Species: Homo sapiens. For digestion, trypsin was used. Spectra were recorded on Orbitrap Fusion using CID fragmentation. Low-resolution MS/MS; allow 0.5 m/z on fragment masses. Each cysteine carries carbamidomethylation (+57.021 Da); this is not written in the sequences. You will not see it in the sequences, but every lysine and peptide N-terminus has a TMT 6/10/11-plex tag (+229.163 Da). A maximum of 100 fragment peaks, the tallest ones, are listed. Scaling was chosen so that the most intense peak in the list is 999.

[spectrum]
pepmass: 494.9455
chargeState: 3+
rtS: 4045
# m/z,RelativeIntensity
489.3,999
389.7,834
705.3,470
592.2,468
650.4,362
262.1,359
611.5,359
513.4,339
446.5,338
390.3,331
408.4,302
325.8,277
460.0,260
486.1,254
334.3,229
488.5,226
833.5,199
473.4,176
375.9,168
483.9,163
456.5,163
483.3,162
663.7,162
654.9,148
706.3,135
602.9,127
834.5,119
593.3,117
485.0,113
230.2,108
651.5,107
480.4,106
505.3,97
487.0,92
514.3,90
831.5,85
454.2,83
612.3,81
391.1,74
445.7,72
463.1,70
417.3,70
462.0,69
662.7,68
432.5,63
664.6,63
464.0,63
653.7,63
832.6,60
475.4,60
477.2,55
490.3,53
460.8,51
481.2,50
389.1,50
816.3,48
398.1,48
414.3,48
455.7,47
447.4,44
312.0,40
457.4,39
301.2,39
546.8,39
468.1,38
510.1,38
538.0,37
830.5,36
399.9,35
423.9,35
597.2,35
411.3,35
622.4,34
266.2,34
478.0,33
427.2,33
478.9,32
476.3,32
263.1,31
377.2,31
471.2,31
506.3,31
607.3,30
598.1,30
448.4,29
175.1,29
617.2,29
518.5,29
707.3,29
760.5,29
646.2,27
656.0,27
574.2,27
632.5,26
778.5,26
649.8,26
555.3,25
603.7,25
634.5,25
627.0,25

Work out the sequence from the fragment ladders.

From precursor m/z 494.9455 and charge 3+, the neutral mass comes to 1481.815 Da.

y ions read from the C-terminal end; the starting point is water plus a proton (19.018):
y1 175.1: +156.1 = R
y2 262.1: +87.0 = S
y4 505.3: +243.2 = perhaps D + Q, or E + N, or G + W, or R + S (order unknown)
y5 592.2: +86.9 = S
y6 705.3: +113.1 = L/I
y7 833.5: +128.2 = Q
How far from the last y ion to MH+? 649.3 = a stretch that the mass alone does not identify

b ladder from the N-terminus, baseline proton = 1.007:
b1 301.2: +300.2 = A with the terminal +229.16
b2 414.3: +113.1 = L/I
b3 513.4: +99.1 = V
b4 650.4: +137.0 = H
b5 778.5: +128.1 = Q

That gives ALVHQLS[243.2]SR; these steps do not settle the rest. I and L are not distinguished.

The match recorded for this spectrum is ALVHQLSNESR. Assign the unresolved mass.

243.2 = NE (calculated 243.086)
Peptide mass: 1481.815 Da (calculated).

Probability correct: 99%
Fragment ions: {"prec-H2O+++": 489.3, "b5++": 389.7, "y6": 705.3, "y5": 592.2, "b4": 650.4, "y2": 262.1, "b9++": 611.5, "b3": 513.4, "b6++": 446.5, "b4++": 325.8, "y8++": 486.1, "y7": 833.5, "b10++": 654.9, "y6 iso1": 706.3, "y7 iso1": 834.5, "y5 iso1": 593.3, "b4 iso1": 651.5, "y4": 505.3, "b3 iso1": 514.3, "b2": 414.3, "b1": 301.2, "y4 iso1": 506.3, "y1": 175.1, "b5": 778.5}